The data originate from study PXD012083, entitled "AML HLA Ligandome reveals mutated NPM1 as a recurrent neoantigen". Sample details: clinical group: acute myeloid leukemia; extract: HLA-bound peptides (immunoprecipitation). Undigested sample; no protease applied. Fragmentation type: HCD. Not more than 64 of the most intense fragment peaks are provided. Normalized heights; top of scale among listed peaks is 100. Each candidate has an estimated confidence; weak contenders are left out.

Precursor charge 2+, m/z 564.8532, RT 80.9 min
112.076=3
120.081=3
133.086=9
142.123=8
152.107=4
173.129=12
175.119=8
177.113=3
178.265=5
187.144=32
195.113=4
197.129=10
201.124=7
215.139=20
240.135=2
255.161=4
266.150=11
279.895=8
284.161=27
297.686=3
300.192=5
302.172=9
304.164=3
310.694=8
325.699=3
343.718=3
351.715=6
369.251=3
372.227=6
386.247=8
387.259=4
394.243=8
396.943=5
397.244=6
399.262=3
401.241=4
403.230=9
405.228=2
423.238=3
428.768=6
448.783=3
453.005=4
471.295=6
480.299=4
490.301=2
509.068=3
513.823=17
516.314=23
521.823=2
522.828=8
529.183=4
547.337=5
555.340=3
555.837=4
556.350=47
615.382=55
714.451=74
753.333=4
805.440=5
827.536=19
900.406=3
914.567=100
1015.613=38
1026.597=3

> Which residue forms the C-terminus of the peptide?
R, arginine.

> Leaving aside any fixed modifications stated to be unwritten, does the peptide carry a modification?
None to report.

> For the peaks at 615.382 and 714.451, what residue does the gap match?
Observed 99.069, residue mass 99.068, matched to valine (V).

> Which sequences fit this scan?
ITSIVVLVER
P(correct): 99%

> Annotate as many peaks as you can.
173.129 -> SI-CO internal, 175.119 -> y1, 187.144 -> a2, 197.129 -> b2-H2O, 201.124 -> SI internal, 215.139 -> b2, 284.161 -> b3-H2O, 300.192 -> SIV internal, 302.172 -> b3, 304.164 -> y2, 397.244 -> b4-H2O, 399.262 -> SIVV internal, 401.241 -> TSIV internal, 403.230 -> y3, 448.783 -> y8-H2O++, 516.314 -> y4, 615.382 -> y5, 714.451 -> y6, 827.536 -> y7, 914.567 -> y8, 1015.613 -> y9

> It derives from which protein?
Proteolipid protein 2 (PLP2, Q04941), residues 97 to 106.